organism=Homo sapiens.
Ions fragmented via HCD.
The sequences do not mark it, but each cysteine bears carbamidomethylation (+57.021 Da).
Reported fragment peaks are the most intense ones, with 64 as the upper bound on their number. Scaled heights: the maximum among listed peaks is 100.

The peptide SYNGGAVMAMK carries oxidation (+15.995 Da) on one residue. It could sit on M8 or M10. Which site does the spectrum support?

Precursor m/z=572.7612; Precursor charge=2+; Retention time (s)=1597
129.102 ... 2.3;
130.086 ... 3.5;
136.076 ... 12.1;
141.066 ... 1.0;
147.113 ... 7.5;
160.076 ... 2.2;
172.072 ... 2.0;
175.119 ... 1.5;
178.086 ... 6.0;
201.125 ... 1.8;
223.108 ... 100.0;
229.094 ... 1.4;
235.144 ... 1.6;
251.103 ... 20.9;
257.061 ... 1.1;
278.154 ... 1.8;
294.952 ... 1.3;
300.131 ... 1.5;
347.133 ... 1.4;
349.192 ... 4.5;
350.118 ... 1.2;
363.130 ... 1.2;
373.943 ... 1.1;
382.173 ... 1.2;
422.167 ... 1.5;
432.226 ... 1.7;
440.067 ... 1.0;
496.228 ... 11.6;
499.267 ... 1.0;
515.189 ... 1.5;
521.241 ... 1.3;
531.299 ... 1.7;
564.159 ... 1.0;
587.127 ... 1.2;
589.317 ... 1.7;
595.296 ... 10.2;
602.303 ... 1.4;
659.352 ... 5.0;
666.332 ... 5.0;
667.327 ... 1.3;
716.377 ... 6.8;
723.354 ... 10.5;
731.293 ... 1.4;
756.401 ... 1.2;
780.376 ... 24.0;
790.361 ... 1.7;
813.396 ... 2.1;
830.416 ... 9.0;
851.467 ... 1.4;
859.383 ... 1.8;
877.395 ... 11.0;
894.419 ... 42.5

M8 is the modified position, so the peptide reads SYNGGAVM[Oxidation]AMK. A fit to y2 at 278.154 and y3 at 349.192 is obtained with M8 and not with M10.

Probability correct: 99%
Explained peaks: y1-H2O 129.102; y1-NH3 130.086; immonium Y 136.076; y1 147.113; NG internal 172.072; a2 223.108; NGG internal 229.094; b2 251.103; y2 278.154; NGGA internal 300.131; b3-H2O 347.133; y3 349.192; b4 422.167; y4-CH4SO 432.226; y4 496.228; y5-CH4SO 531.299; y5 595.296; y7-CH4SO 659.352; y6 666.332; y8-CH4SO 716.377; y7 723.354; y8 780.376; y9-CH4SO 830.416; y9-NH3 877.395; y9 894.419